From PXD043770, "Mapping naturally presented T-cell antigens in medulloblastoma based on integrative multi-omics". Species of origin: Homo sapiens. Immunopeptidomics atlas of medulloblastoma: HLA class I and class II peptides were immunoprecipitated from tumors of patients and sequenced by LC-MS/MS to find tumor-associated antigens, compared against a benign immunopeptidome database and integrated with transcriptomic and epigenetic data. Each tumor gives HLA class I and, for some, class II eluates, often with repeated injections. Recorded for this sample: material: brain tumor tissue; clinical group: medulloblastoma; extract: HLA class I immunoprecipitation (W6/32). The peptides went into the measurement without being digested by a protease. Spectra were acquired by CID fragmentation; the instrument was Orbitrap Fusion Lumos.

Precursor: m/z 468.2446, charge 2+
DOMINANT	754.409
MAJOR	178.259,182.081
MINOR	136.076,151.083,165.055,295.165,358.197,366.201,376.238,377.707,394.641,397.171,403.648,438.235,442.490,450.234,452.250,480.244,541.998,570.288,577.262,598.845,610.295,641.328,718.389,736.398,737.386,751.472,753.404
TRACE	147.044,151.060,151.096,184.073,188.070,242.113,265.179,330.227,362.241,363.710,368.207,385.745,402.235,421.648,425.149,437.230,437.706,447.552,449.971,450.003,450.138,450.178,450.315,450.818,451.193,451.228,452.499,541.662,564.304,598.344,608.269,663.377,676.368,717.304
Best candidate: ATSPVNAIY (confidence 0.99)
Modifications: none
Formula: C42H66N10O14
Theoretical neutral mass: 934.4760 Da
Mass error: -1.4 ppm
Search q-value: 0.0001
Neutral mass: 934.475 Da
Peaks accounted for: 182.08 is y1, 295.17 is y2, 366.20 is y3, 480.24 is y4, 676.37 is y6, 570.29 is b6, 641.33 is b7, 754.41 is b8, 242.11 is b3-H2O, 438.24 is b5-H2O, 736.40 is b8-H2O, 737.39 is b8-NH3, 136.08 is imm. Y